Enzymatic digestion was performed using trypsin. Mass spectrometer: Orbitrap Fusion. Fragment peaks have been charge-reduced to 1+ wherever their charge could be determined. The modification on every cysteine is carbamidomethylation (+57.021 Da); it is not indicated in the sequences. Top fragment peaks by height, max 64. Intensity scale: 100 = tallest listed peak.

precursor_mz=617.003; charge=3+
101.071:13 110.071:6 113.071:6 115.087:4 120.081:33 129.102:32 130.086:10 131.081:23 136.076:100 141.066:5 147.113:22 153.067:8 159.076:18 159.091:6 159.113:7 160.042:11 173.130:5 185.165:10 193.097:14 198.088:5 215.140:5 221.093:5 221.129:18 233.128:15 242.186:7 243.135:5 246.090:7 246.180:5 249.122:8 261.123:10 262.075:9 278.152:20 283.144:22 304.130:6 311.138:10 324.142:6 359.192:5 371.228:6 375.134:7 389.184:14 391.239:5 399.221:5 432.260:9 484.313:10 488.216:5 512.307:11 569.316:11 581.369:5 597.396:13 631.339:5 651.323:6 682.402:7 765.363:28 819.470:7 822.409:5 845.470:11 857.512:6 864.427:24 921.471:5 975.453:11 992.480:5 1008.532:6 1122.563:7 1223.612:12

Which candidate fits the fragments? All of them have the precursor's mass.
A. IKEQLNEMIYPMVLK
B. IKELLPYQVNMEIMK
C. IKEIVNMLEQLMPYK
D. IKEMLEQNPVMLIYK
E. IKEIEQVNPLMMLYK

Choice B, IKELLPYQVNMEIMK. The b and y ion matches total 4 for A, 12 for B, 4 for C, 4 for D and 4 for E.

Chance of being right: 99%
Labelled peaks:
y1 147.113
y2 278.152
y3 391.239
y5 651.323
y6 765.363
y7 864.427
y8 992.480
b2 242.186
b3 371.228
b4 484.313
b5 597.396
b7 857.512
y1-18 129.102
y1-17 130.086
y2-17 261.123
internal NME 375.134
internal PYQ 389.184
internal NMEI 488.216
imm. Q 101.071
imm. Y 136.076